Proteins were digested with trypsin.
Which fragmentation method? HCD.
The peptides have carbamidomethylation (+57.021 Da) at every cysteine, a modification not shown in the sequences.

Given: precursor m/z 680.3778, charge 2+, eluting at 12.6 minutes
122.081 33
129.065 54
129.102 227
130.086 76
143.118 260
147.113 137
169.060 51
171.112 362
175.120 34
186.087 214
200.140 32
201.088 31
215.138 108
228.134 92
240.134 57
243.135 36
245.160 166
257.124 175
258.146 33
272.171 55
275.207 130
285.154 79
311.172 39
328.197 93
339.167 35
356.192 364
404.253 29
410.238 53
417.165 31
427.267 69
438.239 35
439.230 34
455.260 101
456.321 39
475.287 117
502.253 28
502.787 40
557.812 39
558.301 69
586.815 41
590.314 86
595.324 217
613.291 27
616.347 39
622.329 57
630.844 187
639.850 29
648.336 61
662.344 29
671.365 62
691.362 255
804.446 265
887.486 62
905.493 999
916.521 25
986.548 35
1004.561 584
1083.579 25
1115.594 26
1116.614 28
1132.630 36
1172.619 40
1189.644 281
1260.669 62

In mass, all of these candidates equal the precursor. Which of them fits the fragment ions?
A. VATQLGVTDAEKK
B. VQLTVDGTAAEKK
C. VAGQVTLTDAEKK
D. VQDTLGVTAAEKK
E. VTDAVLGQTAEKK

Candidate C. Compare the matched b and y ions: 11 for A, 8 for B, 19 for C, 8 for D and 6 for E.

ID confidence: 99%
Peak annotations: 905.49 [y8] | 1004.56 [y9] | 356.19 [b4] | 171.11 [b2] | 1189.64 [y11] | 804.45 [y7] | 143.12 [a2] | 691.36 [y6] | 129.10 [y1-H2O] | 595.32 [y11++] | 186.09 [int. GQ] | 630.84 [y12++] | 257.12 [int. AGQ] | 147.11 [y1] | 275.21 [y2] | 475.29 [y4] | 215.14 [int. TL] | 455.26 [b5] | 328.20 [a4] | 228.13 [b3] | 590.31 [y5] | 285.15 [int. GQV] | 130.09 [y1-NH3] | 427.27 [a5] | 558.30 [y10-NH3++] | 1260.67 [y12] | 887.49 [y8-H2O] | 671.37 [p-H2O++] | 622.33 [y12-NH3++] | 240.13 [int. EK-H2O] | 129.07 [int. AG] | 586.82 [y11-NH3++] | 1172.62 [y11-NH3] | 502.79 [y9++] | 557.81 [y10-H2O++] | 1132.63 [y10] | 986.55 [y9-H2O] | 339.17 [b4-NH3] | 438.24 [b5-NH3] | 258.15 [int. EK] | 200.14 [a3] | 417.17 [int. TDAE] | 201.09 [int. AE] | 404.25 [y3] | 1115.59 [y10-NH3]